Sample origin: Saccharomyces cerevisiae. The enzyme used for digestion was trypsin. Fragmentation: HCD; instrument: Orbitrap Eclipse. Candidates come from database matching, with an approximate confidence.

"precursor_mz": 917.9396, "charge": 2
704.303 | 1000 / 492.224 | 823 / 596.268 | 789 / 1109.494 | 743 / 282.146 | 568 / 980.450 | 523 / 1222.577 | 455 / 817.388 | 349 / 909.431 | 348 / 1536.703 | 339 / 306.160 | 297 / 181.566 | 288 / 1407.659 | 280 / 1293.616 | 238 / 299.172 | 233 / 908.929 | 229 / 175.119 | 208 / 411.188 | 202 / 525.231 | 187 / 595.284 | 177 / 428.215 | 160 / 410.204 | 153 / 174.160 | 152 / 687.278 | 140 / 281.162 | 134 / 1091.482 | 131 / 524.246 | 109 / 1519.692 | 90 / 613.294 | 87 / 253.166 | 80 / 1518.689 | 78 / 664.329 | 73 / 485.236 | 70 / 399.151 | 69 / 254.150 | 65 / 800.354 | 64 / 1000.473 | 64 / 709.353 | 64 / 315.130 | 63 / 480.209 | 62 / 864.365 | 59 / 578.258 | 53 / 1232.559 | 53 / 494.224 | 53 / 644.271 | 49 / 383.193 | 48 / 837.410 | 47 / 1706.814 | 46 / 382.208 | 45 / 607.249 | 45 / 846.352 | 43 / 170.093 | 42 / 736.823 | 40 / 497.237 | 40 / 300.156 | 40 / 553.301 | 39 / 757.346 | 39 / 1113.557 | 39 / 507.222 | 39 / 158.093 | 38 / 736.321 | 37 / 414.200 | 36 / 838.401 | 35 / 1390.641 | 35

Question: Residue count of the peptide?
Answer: The peptide has 15 residues.

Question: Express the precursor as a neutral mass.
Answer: Multiplying (m/z − 1.00728) by 2 gives a neutral mass of 1833.865 Da.

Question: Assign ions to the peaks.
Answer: {"y1 +R": 175.12, "y2 +M": 306.16, "y4 +GE": 492.22, "y5 +D": 607.25, "y6 +P": 704.30, "y7 +L": 817.39, "y8 +Y": 980.45, "y9 +E": 1109.49, "y10 +I": 1222.58, "y11 +A": 1293.62, "y12 +N": 1407.66, "y13 +E": 1536.70, "y14 +K[Acetyl]": 1706.81, "b2 +QK[Acetyl]": 299.17, "b3 +E": 428.22, "b5 +NA": 613.29, "y1-NH3": 158.09, "y6-NH3": 687.28, "y7-NH3": 800.35, "y9-H2O": 1091.48, "y12-NH3": 1390.64, "y13-H2O": 1518.69, "b2-H2O": 281.16, "b2-NH3": 282.15, "b3-H2O": 410.20, "b3-NH3": 411.19, "b4-H2O": 524.25, "b4-NH3": 525.23, "b5-H2O": 595.28, "b5-NH3": 596.27, "b6-NH3": 709.35, "b7-H2O": 837.41, "b7-NH3": 838.40, "b8-H2O": 1000.47, "b9-H2O": 1113.56, "precursor-H2O++": 908.93, "precursor-NH3++": 909.43, "int K[Acetyl]E": 300.16, "int ENA": 315.13, "int LPDG": 383.19, "int PDGE": 399.15, "int K[Acetyl]EN": 414.20, "int K[Acetyl]ENA": 485.24, "y13-H2O isotope": 1519.69}

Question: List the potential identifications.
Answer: QK[Acetyl]ENAIEYLPDGEMR
Estimated probability: 0.99